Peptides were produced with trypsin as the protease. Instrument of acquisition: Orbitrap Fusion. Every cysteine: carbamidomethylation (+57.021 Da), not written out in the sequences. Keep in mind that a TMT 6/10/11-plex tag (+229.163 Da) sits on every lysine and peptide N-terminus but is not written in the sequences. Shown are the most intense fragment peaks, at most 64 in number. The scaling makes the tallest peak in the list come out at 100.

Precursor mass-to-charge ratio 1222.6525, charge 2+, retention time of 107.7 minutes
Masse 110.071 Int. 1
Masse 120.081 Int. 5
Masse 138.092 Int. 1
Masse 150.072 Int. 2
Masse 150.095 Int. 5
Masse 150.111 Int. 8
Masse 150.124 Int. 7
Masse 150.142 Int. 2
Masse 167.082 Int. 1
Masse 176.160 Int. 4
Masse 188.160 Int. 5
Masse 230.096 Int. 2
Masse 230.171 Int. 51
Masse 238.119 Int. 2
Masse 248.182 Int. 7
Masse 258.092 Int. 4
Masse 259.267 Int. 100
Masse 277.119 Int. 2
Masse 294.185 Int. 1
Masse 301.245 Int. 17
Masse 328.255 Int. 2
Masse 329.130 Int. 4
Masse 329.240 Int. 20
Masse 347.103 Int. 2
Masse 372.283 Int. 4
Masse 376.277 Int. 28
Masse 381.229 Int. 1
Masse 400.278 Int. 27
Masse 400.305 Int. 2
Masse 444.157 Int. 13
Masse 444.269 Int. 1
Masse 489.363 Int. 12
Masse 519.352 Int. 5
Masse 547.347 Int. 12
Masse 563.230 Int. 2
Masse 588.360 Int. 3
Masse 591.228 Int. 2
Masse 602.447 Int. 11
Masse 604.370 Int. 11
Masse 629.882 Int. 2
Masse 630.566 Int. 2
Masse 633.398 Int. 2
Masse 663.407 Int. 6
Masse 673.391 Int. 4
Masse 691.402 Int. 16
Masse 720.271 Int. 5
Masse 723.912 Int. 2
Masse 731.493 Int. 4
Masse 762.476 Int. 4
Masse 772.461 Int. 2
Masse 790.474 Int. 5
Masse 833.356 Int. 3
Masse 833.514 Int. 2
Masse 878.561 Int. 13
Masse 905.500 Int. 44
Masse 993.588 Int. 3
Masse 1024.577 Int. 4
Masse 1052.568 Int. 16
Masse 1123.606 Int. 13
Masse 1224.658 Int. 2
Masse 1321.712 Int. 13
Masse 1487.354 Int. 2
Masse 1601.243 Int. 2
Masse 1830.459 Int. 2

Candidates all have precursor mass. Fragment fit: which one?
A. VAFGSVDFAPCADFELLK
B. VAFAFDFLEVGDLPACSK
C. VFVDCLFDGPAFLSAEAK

(A)
b and y ions matched in the spectrum: 17 for A, 4 for B and 2 for C.

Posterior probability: 99%
Matched peaks: 376.277 -> y1, 489.363 -> y2, 602.447 -> y3, 731.493 -> y4, 878.561 -> y5, 993.588 -> y6, 1224.658 -> y8, 1321.712 -> y9, 329.240 -> b1, 400.278 -> b2, 547.347 -> b3, 604.370 -> b4, 691.402 -> b5, 790.474 -> b6, 905.500 -> b7, 1052.568 -> b8, 1123.606 -> b9, 673.391 -> b5-H2O, 772.461 -> b6-H2O, 301.245 -> a1, 372.283 -> a2, 519.352 -> a3, 663.407 -> a5, 762.476 -> a6, 1024.577 -> a8, 230.096 -> internal PC-CO, 258.092 -> internal PC, 277.119 -> internal FE, 329.130 -> internal APC, 347.103 -> internal CAD, 444.157 -> internal PCAD, 591.228 -> internal PCADF, 720.271 -> internal PCADFE, 120.081 -> imm. F, 230.171 -> intact tag